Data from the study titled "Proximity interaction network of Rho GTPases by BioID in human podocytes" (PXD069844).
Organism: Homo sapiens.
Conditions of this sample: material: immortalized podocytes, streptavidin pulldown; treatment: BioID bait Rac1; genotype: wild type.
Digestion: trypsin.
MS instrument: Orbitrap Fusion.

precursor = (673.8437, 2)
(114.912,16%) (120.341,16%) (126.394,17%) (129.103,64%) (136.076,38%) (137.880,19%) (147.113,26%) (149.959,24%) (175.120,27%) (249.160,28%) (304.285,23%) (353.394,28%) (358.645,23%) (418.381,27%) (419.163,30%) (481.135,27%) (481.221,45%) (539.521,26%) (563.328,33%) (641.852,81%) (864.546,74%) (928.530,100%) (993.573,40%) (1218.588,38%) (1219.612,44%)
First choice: KC(+58.01)EPIVM(+15.99)TVPR
Probability: 90%
Mods: carboxymethylation on C2 and oxidation on M7; Elemental formula: C57H99N15O18S2; Theoretical neutral mass: 1345.6734 Da; Precursor error: -0.4 ppm; Intensity explained: 26%; Protein match: Coronin-1B (CORO1B, Q9BR76); Order not shown by the fragments: C2-E3, P4-P10
Ions assigned: 175.120 y1, 419.163 b3, 928.530 y8, 993.573 y9-CH4SO, 1218.588 y10